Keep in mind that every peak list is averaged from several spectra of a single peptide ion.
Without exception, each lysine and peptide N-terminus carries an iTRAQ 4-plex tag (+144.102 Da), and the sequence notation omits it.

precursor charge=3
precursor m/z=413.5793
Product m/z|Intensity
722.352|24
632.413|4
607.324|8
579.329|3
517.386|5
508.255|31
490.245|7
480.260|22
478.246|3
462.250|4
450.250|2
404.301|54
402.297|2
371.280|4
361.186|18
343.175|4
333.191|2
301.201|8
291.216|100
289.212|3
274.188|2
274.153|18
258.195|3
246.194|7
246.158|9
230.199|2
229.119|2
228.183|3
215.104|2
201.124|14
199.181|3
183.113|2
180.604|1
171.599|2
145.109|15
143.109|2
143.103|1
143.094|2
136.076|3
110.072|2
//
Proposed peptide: ESFVDIIK
Conf.: 0.99
Close rivals: n/a
Modified residues: only the fixed ones
Monoisotopic mass: 1237.7162 Da
Share of listed intensity explained: 85%
Bond coverage: 7 of 7
From protein: Triosephosphate isomerase (TPI, Q7KQM0)
Protein's organism: Plasmodium falciparum
Order not fixed by the main ion series: none
Marked peaks: y_1 +K (291.216) | y_2 +I (404.301) | y_3 +I (517.386) | y_4 +D (632.413) | b_1 +E (274.153) | b_2 +S (361.186) | b_3 +F (508.255) | b_4 +V (607.324) | b_5 +D (722.352) | y_1-NH3 (274.188) | b_2-H2O (343.175) | b_3-H2O (490.245) | a_1 (246.158) | a_2 (333.191) | a_3 (480.260) | a_4 (579.329) | int. DI-CO (201.124) | int. VD (215.104) | int. DI (229.119) | tag ion (145.109)

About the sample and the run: The origin of the sample is Plasmodium falciparum. Fragmentation was done with HCD.